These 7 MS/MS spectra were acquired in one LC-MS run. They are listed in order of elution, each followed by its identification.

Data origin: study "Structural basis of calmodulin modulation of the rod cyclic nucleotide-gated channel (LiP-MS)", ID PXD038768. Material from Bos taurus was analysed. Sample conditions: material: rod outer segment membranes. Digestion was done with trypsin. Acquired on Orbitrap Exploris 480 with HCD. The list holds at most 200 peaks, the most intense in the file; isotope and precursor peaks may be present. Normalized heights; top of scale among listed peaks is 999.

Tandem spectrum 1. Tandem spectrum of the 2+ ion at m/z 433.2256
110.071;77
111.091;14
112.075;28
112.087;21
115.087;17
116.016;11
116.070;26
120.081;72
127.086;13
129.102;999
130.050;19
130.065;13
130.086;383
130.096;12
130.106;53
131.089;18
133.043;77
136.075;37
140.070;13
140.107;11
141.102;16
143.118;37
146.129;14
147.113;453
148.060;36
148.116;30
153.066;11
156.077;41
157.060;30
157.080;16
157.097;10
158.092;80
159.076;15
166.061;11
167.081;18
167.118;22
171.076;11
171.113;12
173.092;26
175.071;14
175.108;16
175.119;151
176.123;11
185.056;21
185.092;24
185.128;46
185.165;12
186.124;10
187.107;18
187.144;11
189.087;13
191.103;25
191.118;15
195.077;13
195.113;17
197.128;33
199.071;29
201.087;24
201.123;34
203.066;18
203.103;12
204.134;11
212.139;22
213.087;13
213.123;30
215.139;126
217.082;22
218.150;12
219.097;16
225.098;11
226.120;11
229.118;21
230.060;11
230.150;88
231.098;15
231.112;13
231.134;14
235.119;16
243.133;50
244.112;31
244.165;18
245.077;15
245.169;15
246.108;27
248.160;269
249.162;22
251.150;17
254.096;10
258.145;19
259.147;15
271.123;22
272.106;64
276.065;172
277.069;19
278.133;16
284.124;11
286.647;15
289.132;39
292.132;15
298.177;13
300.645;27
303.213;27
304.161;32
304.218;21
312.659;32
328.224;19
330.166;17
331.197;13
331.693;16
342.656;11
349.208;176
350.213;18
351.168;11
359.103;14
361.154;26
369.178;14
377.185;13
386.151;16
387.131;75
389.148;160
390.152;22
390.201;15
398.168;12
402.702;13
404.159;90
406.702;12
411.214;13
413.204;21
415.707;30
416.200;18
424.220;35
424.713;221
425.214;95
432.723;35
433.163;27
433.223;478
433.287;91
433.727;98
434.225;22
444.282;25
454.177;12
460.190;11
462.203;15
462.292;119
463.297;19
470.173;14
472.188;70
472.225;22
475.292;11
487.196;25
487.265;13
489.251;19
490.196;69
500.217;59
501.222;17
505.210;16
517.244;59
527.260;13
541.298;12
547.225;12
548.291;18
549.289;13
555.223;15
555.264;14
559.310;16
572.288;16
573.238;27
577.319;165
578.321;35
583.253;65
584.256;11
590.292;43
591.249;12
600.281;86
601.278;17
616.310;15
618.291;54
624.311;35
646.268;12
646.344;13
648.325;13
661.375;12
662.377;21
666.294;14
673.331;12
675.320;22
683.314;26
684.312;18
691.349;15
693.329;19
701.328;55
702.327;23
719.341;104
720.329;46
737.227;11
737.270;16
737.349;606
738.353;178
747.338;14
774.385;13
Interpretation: KC[Carbamidomethyl]DLTTK
ID confidence: 0.99
Modifications: carbamidomethylation on C2; Measured neutral mass: 864.437 Da; Order not fixed by the main ion series: none
Explained peaks:
mz,ion
147.11,y1 +K
248.16,y2 +T
349.21,y3 +T
462.29,y4 +L
577.32,y5 +D
737.35,y6 +C[Carbamidomethyl]
369.18,y6^2
289.13,b2 +KC[Carbamidomethyl]
404.16,b3 +D
517.24,b4 +L
618.29,b5 +T
719.34,b6 +T
129.10,y1-H2O
130.09,y1-NH3
230.15,y2-H2O
231.13,y2-NH3
331.20,y3-H2O
444.28,y4-H2O
559.31,y5-H2O
720.33,y6-NH3
271.12,b2-H2O
272.11,b2-NH3
386.15,b3-H2O
387.13,b3-NH3
500.22,b4-NH3
600.28,b5-H2O
300.65,b5-H2O^2
701.33,b6-H2O
351.17,b6-H2O^2
489.25,a4
590.29,a5
424.22,p-H2O^2
424.71,p-NH3^2
433.22,p^2
175.11,int TT-CO
185.09,int TT-H2O
187.14,int LT-CO
197.13,int LT-H2O
201.12,int DL-CO
203.10,int TT
215.14,int LT
229.12,int DL
276.07,int C[Carbamidomethyl]D
330.17,int DLT
389.15,int C[Carbamidomethyl]DL
490.20,int C[Carbamidomethyl]DLT
133.04,immonium C(cam)
131.09,y1-NH3 13C
148.12,y1 13C
249.16,y2 13C
277.07,int C[Carbamidomethyl]D 13C
350.21,y3 13C
390.15,int C[Carbamidomethyl]DL 13C
425.21,p-NH3^2 13C
433.73,p^2 13C
434.23,p^2 13C2
463.30,y4 13C
501.22,b4-NH3 13C
578.32,y5 13C
702.33,b6-H2O 13C
738.35,y6 13C

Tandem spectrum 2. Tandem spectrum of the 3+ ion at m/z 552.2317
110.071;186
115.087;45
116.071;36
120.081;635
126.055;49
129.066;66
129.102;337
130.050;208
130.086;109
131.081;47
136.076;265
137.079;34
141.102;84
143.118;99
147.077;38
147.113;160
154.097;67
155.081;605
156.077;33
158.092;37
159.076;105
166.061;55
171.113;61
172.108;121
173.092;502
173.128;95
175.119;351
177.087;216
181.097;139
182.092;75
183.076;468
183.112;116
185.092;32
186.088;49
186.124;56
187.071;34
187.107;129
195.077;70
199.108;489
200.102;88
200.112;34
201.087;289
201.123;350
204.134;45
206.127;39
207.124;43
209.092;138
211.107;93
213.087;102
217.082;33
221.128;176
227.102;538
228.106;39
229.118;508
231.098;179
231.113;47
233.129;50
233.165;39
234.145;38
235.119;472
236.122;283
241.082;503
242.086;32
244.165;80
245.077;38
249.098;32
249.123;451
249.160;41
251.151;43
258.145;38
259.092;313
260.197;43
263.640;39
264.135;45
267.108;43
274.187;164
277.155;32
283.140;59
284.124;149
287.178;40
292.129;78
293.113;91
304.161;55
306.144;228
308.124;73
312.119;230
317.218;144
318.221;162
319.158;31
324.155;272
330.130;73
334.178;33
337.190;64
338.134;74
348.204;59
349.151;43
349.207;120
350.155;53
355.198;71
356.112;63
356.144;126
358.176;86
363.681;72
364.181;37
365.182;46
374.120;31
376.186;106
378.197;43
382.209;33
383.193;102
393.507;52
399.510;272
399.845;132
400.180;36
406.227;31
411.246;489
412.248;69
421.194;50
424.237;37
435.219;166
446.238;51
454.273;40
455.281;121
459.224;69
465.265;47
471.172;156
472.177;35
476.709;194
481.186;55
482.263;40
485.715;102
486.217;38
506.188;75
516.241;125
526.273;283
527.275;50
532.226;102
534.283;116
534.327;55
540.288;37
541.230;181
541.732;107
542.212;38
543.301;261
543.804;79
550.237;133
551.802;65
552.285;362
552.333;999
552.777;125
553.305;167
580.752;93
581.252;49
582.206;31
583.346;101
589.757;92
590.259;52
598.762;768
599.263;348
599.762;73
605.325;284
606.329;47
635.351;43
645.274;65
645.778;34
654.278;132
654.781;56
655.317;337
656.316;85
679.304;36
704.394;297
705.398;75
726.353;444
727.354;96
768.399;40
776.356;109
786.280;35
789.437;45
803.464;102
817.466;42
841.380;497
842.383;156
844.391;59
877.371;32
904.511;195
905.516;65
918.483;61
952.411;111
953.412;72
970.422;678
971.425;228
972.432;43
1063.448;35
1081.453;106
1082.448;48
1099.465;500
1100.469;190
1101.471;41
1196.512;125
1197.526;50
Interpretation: EAEEPEEDAEDHVR
ID confidence: 0.99
Modifications: none; Measured neutral mass: 1653.673 Da; Order not fixed by the main ion series: E1-A2
Explained peaks:
mz,ion
175.12,y1 +R
274.19,y2 +V
411.25,y3 +H
206.13,y3^2
526.27,y4 +D
263.64,y4^2
655.32,y5 +E
726.35,y6 +A
363.68,y6^2
841.38,y7 +D
421.19,y7^2
970.42,y8 +E
485.72,y8^2
1099.47,y9 +E
550.24,y9^2
1196.51,y10 +P
598.76,y10^2
201.09,b2 +EA
330.13,b3 +E
158.09,y1-NH3
319.16,y5-H2O^2
952.41,y8-H2O
476.71,y8-H2O^2
1081.45,y9-H2O
541.23,y9-H2O^2
589.76,y10-H2O^2
654.28,y11-H2O^2
183.08,b2-H2O
312.12,b3-H2O
173.09,a2
338.13,int EEP-H2O
356.14,int EEP
374.12,int EED
471.17,int PEED
542.21,int PEEDA
110.07,immonium H
364.18,y6^2 13C
412.25,y3 13C
472.18,int PEED 13C
486.22,y8^2 13C
527.28,y4 13C
541.73,y9-H2O^2 13C
590.26,y10-H2O^2 13C
599.26,y10^2 13C
599.76,y10^2 13C2
654.78,y11-H2O^2 13C
656.32,y5 13C
727.35,y6 13C
842.38,y7 13C
953.41,y8-H2O 13C
971.43,y8 13C
972.43,y8 13C2
1082.45,y9-H2O 13C
1100.47,y9 13C
1101.47,y9 13C2
1197.53,y10 13C

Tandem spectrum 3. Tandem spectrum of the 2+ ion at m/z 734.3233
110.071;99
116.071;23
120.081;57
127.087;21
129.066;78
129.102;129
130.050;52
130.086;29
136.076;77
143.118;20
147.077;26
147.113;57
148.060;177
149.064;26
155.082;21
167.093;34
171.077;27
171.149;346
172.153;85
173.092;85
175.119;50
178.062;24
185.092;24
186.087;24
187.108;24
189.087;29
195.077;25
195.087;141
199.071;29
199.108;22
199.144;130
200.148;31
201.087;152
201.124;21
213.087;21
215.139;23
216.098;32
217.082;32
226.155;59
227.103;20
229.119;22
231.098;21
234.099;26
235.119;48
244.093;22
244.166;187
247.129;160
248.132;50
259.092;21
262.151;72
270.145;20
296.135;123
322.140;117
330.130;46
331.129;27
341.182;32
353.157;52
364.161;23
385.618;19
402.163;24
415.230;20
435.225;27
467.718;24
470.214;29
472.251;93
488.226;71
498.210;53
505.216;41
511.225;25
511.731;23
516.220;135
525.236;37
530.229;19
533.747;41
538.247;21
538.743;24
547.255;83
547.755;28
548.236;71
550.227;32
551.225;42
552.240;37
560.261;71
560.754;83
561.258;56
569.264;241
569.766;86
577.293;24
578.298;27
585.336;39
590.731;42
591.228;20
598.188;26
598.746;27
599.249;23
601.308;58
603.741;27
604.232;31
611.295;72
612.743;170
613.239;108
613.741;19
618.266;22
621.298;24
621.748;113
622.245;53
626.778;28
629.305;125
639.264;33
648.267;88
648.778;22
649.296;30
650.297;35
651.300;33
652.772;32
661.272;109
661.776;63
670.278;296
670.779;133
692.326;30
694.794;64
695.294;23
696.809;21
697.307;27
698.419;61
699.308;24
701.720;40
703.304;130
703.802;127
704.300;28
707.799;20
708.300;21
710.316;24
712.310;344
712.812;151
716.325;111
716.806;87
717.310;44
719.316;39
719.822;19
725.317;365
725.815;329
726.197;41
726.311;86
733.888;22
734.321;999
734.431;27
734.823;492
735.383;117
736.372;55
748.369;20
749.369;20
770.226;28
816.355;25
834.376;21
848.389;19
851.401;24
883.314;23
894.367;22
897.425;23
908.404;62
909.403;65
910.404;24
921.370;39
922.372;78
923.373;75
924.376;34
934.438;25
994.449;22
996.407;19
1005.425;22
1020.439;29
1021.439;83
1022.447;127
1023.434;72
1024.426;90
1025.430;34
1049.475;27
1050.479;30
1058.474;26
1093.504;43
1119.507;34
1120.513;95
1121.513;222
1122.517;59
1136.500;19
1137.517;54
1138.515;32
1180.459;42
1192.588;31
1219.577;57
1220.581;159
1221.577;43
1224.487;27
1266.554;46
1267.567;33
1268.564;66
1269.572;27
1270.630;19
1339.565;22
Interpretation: GASDANTDLIGGNPK with a calcium ion in place of two protons (+37.947 Da) (unlocalised)
ID confidence: 0.90
Measured neutral mass: 1466.632 Da
Explained peaks:
mz,ion
147.11,y1 +K
244.17,y2 +P
415.23,y4 +GN
472.25,y5 +G
585.34,y6 +I
698.42,y7 +L
851.40,y8 +D[Cation:Ca]
533.75,y10^2 +NT
1137.52,y11 +A
569.26,y11^2
626.78,y12^2 +D
129.07,b2 +GA
216.10,b3 +S
402.16,b5 +DA
770.23,b8 +NTD[Cation:Ca]
883.31,b9 +L
1224.49,b13
129.10,y1-H2O
130.09,y1-NH3
226.16,y2-H2O
341.18,y3-NH3
934.44,y9-H2O
467.72,y9-H2O^2
525.24,y10-NH3^2
1119.51,y11-H2O
560.26,y11-H2O^2
560.75,y11-NH3^2
618.27,y12-NH3^2
696.81,y14-H2O^2
725.32,p-H2O^2
734.32,p^2
561.26,y11-NH3^2 13C
569.77,y11^2 13C
697.31,y14-H2O^2 13C
725.82,p-H2O^2 13C
726.31,p-H2O^2 13C2
734.82,p^2 13C
1138.52,y11 13C

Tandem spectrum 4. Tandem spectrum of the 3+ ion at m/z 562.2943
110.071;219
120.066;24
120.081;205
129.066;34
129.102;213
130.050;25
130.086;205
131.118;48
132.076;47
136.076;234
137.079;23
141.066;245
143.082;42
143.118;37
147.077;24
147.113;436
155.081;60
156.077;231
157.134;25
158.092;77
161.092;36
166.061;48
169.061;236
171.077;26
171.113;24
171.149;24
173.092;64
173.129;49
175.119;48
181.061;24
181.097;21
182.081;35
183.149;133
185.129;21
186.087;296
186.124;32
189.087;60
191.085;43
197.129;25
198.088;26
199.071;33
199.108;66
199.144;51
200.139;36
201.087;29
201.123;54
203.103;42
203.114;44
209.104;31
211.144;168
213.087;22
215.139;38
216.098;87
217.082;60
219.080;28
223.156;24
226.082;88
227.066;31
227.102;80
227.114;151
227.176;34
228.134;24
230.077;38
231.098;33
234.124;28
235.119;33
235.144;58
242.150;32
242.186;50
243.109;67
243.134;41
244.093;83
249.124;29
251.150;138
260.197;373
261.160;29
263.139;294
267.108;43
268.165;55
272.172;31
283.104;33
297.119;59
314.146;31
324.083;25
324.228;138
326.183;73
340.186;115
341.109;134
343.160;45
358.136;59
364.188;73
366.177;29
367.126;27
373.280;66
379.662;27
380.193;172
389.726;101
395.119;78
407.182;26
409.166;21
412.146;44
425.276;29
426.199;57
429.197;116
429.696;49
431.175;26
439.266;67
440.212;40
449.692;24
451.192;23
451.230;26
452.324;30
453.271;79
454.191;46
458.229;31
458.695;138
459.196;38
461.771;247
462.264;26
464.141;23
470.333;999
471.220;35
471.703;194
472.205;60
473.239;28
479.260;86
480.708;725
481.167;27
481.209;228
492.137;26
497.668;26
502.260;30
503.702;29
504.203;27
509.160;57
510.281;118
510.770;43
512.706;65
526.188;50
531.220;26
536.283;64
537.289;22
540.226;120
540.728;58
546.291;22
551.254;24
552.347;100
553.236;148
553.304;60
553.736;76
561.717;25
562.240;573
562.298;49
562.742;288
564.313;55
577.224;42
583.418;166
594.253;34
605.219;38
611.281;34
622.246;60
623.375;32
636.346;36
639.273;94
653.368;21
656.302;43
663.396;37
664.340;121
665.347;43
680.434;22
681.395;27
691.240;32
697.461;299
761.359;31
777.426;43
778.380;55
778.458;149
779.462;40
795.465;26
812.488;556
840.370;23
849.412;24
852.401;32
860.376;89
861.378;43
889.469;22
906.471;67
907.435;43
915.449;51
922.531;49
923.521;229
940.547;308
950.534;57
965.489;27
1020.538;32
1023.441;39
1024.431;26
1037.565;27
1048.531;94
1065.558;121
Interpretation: IHEVGQNEPELLVAH
ID confidence: 0.90
Modifications: none; Measured neutral mass: 1683.861 Da; Order not fixed by the main ion series: I1-H2
Explained peaks:
mz,ion
156.08,y1 +H
227.11,y2 +A
326.18,y3 +V
439.27,y4 +L
552.35,y5 +L
681.40,y6 +E
389.73,y7^2 +P
251.15,b2 +IH
380.19,b3 +E
479.26,b4 +V
536.28,b5 +G
664.34,b6 +Q
778.38,b7 +N
907.44,b8 +E
209.10,y2-H2O
889.47,y8-H2O
502.26,y9-H2O^2
761.36,b7-NH3
223.16,a2
636.35,a6
110.07,immonium H
537.29,b5 13C
665.35,b6 13C

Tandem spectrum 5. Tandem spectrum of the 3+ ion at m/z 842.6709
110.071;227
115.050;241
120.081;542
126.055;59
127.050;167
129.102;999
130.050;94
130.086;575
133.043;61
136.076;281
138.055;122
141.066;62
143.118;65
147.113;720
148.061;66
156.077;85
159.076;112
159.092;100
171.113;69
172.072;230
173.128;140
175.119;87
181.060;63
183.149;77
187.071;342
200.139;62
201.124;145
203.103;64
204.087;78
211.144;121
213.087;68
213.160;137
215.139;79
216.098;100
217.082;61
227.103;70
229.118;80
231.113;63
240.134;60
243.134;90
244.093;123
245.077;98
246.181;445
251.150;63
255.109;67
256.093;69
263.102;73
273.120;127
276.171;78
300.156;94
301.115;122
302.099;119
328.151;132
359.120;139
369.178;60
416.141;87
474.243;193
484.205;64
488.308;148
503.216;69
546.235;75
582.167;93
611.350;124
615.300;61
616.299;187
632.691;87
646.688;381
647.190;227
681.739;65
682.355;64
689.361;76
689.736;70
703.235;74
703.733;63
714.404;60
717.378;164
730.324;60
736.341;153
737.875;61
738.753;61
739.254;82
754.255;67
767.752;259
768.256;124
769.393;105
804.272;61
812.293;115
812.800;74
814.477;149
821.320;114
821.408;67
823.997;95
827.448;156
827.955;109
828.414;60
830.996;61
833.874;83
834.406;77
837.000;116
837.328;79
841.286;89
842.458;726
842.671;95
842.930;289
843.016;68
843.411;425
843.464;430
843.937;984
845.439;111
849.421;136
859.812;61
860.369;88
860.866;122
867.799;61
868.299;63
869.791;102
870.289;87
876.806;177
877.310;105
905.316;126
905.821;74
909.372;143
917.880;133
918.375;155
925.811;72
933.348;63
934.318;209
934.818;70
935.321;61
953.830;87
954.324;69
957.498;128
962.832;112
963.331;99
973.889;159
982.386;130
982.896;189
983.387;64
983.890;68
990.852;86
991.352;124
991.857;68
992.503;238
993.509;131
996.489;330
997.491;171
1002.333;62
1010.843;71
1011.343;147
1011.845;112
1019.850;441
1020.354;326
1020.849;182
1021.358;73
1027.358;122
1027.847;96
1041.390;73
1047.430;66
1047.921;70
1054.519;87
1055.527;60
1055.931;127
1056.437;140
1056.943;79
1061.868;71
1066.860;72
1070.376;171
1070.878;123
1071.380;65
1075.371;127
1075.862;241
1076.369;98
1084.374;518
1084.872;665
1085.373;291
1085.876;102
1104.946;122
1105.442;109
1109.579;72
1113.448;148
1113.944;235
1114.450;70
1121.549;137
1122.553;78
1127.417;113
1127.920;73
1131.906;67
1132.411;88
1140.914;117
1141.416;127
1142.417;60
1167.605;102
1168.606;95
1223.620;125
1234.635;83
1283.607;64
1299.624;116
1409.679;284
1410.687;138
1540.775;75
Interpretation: GGGEDFEDTC[Carbamidomethyl]GELEFQNDEIVK with a potassium ion in place of a proton (+37.956 Da); the site is not settled
ID confidence: 0.90
Measured neutral mass: 2524.991 Da
Explained peaks:
mz,ion
147.11,y1 +K
246.18,y2 +V
488.31,y4 +EI
717.38,y6 +ND
845.44,y7 +Q
992.50,y8 +F
1121.55,y9 +E
1234.64,y10 +L
917.88,y15^2
1055.93,y17^2 +FE
1113.45,y18^2 +D
115.05,b2 +GG
172.07,b3 +G
301.12,b4 +E
416.14,b5 +D
129.10,y1-H2O
130.09,y1-NH3
828.41,y7-NH3
909.37,y15-NH3^2
973.89,y16-NH3^2
1047.43,y17-NH3^2
1104.95,y18-NH3^2
273.12,a4
837.00,p-NH3^3
842.67,p^3
244.09,int GGE
300.16,int GEL
302.10,int GED
359.12,int NDE
120.08,immonium F
133.04,immonium C(cam)
837.33,p-NH3^3 13C
918.38,y15^2 13C
993.51,y8 13C
1056.44,y17^2 13C
1056.94,y17^2 13C2
1105.44,y18-NH3^2 13C
1113.94,y18^2 13C
1114.45,y18^2 13C2
1122.55,y9 13C

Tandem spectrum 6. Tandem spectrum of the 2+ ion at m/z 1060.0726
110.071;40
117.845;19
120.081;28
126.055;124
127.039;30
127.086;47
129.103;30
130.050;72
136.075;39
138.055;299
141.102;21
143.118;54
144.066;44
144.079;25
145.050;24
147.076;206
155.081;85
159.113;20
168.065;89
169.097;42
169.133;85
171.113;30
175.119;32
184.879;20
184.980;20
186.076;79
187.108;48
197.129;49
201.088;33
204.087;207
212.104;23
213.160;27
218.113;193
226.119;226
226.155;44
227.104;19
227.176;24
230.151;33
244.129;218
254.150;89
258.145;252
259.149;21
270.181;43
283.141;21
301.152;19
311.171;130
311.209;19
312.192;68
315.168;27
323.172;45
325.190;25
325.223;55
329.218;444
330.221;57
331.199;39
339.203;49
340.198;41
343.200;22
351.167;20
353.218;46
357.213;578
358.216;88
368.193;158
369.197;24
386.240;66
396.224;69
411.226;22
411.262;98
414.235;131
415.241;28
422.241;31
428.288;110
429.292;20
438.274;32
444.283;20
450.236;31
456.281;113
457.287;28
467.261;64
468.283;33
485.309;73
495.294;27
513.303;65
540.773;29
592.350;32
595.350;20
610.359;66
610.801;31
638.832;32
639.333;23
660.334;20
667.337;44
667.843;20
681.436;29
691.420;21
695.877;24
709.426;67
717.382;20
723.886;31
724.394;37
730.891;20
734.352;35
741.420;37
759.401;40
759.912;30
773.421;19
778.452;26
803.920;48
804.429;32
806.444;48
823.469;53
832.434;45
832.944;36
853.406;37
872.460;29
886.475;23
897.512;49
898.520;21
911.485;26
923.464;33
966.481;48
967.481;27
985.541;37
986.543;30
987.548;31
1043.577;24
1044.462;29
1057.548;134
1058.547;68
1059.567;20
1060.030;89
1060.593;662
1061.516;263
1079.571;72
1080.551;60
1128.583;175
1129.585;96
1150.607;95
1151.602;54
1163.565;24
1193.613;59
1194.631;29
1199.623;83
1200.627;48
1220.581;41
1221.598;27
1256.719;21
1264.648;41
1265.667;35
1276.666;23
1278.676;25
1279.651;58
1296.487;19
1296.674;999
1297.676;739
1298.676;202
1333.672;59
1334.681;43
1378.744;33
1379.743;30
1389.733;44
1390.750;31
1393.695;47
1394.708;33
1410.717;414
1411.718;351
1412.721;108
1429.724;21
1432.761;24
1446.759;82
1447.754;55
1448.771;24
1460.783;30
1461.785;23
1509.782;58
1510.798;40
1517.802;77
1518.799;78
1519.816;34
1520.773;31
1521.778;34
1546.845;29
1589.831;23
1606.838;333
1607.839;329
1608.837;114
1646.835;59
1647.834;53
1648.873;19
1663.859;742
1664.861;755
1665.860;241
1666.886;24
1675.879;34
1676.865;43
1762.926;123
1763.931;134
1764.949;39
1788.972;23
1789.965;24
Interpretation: VSGLVGPVNPAAC[Carbamidomethyl]RPAELLAQ
ID confidence: 0.99
Modifications: carbamidomethylation on C13; Measured neutral mass: 2118.131 Da; Order not fixed by the main ion series: V1-S2, P15-E17
Explained peaks:
mz,ion
147.08,y1 +Q
218.11,y2 +A
331.20,y3 +L
444.28,y4 +L
741.42,y7 +PAE
897.51,y8 +R
1057.55,y9 +C[Carbamidomethyl]
1128.58,y10 +A
1199.62,y11 +A
1296.67,y12 +P
1410.72,y13 +N
1509.78,y14 +V
1606.84,y15 +P
803.92,y15^2
1663.86,y16 +G
832.43,y16^2
1762.93,y17 +V
187.11,b2 +VS
244.13,b3 +G
357.21,b4 +L
456.28,b5 +V
513.30,b6 +G
610.36,b7 +P
709.43,b8 +V
823.47,b9 +N
130.05,y1-NH3
201.09,y2-NH3
724.39,y7-NH3
1279.65,y12-NH3
1393.70,y13-NH3
1646.84,y16-NH3
169.10,b2-H2O
226.12,b3-H2O
339.20,b4-H2O
438.27,b5-H2O
495.29,b6-H2O
592.35,b7-H2O
691.42,b8-H2O
806.44,b9-NH3
159.11,a2
329.22,a4
428.29,a5
485.31,a6
127.09,int GP-CO
143.12,int GL-CO
155.08,int GP
169.13,int PV-CO
171.11,int GL
197.13,int PV
212.10,int NP
213.16,int LV
227.18,int LL
254.15,int VGP
258.15,int SGL
270.18,int GLV
283.14,int NPA
311.17,int PVN
353.22,int VGPV
368.19,int GPVN
411.23,int PAEL
595.35,int PAELLA
259.15,int SGL 13C
330.22,a4 13C
358.22,b4 13C
369.20,int GPVN 13C
429.29,a5 13C
457.29,b5 13C
804.43,y15^2 13C
898.52,y8 13C
1058.55,y9 13C
1129.59,y10 13C
1200.63,y11 13C
1297.68,y12 13C
1298.68,y12 13C2
1394.71,y13-NH3 13C
1411.72,y13 13C
1412.72,y13 13C2
1510.80,y14 13C
1607.84,y15 13C
1608.84,y15 13C2
1647.83,y16-NH3 13C
1664.86,y16 13C
1665.86,y16 13C2
1763.93,y17 13C
1764.95,y17 13C2

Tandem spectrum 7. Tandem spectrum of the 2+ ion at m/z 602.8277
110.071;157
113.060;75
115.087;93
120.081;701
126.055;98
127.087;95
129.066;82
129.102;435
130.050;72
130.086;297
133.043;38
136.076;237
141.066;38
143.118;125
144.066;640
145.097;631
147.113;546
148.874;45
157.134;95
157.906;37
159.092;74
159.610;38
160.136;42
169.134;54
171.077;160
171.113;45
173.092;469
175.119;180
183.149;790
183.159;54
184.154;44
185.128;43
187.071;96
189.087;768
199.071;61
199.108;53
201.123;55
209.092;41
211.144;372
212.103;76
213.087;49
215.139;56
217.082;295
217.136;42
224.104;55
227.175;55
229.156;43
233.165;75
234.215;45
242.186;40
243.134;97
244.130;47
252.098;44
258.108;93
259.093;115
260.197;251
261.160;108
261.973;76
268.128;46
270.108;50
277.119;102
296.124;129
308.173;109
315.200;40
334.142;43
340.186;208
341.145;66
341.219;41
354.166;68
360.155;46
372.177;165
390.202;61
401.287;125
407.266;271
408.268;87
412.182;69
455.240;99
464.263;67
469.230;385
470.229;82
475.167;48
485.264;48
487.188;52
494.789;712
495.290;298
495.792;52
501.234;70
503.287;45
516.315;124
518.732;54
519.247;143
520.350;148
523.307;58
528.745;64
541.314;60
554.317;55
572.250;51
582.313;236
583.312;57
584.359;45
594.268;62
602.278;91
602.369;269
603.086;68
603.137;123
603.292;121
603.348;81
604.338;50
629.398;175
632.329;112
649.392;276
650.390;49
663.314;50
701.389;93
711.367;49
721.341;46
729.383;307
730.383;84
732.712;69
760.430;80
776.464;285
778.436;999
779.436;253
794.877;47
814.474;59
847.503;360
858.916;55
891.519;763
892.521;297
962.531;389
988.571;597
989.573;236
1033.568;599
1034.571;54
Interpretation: DTPLEEIFLK
ID confidence: 0.99
Modifications: none; Measured neutral mass: 1203.641 Da; Order not fixed by the main ion series: D1-T2
Explained peaks:
mz,ion
147.11,y1 +K
260.20,y2 +L
407.27,y3 +F
520.35,y4 +I
649.39,y5 +E
778.44,y6 +E
891.52,y7 +L
988.57,y8 +P
494.79,y8^2
217.08,b2 +DT
129.10,y1-H2O
130.09,y1-NH3
242.19,y2-H2O
760.43,y6-H2O
199.07,b2-H2O
296.12,b3-H2O
189.09,a2
340.19,int PLE
354.17,int LEE-H2O
372.18,int LEE
390.20,int EIF
469.23,int PLEE
485.26,int LEEI
503.29,int EIFL
519.25,int EEIF
582.31,int PLEEI
729.38,int PLEEIF
120.08,immonium F
408.27,y3 13C
470.23,int PLEE 13C
495.29,y8^2 13C
495.79,y8^2 13C2
583.31,int PLEEI 13C
650.39,y5 13C
730.38,int PLEEIF 13C
779.44,y6 13C
892.52,y7 13C
989.57,y8 13C